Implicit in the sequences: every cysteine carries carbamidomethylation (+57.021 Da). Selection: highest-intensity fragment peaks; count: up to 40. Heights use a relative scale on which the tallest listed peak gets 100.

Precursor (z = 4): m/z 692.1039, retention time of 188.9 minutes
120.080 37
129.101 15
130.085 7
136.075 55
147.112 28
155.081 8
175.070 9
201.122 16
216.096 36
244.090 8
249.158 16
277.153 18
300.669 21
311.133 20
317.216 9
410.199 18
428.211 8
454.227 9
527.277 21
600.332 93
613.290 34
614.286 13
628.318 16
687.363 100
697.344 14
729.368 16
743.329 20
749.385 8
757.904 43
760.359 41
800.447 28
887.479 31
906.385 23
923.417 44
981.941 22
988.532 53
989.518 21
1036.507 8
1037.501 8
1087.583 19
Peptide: NEQQLFYISQPGSSVVTSLSPGEAVK
Confidence: almost certain, 99%
Not ruled out: none found
Calculated mass: 2764.3919 Da; Bond coverage: 13 of 25; From protein: Double-strand break repair protein MRE11 (MRE11, P49959); Protein positions: 256-281; Species: Homo sapiens; Neutral mass: 2764.386 Da; Order not shown by the fragments: N1-E2, Q3-L5, S9-Q10, P11-V16, P21-E23, A24-V25
Fragment ions: Imm-F at 120.080 | y1-H2O at 129.101 | y1-NH3 at 130.085 | Imm-Y at 136.075 | y1 at 147.112 | PG internal at 155.081 | SS internal at 175.070 | IS internal at 201.122 | a2 at 216.096 | b2 at 244.090 | YI-CO internal at 249.158 | YI internal at 277.153 | y6++ at 300.669 | y3 at 317.216 | PGSSV internal at 428.211 | PGEAV internal at 454.227 | PGSSVV internal at 527.277 | y6 at 600.332 | b5 at 613.290 | y7 at 687.363 | b6-NH3 at 743.329 | y16-NH3++ at 749.385 | y16++ at 757.904 | b6 at 760.359 | y8 at 800.447 | y9 at 887.479 | b7 at 923.417 | y10 at 988.532 | b8 at 1036.507 | b8 isotope at 1037.501

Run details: Sample organism: Homo sapiens. The sample: material: colorectal tissue, microdissected cells (FFPE); clinical group: adenoma. Cleaved with trypsin. Fragmentation: HCD.